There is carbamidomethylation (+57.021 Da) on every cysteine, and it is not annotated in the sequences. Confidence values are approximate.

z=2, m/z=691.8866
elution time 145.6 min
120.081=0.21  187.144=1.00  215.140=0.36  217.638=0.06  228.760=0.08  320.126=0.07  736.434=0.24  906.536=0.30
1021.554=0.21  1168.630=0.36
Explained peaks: y6 (736.434), y8 +GL (906.536), y9 +D (1021.554), y10 +F (1168.630), b2 +TL (215.140), a2 (187.144), imm F (120.081)
Likeliest peptide: TLFDGLSFITIR
Confidence: 90%
Elemental formula: C65H103N15O18
Bond coverage: 4 of 11
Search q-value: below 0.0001
Protein: Serine carboxypeptidase ctsa-1.1 (ctsa-1.1, P52717)

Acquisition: The material is from Caenorhabditis elegans. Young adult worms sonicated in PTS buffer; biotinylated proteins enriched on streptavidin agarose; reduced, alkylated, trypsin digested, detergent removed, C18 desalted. Sample conditions: material: whole animals, neuronal proteins labelled by TurboID; genotype: pan-neuronal pkc-1(A160E) gain of function; pan-neuronal TurboID; time: young adult; extract: streptavidin-enriched proteins, total peptides. Protease used: trypsin. Which instrument and fragmentation? Q Exactive HF and HCD.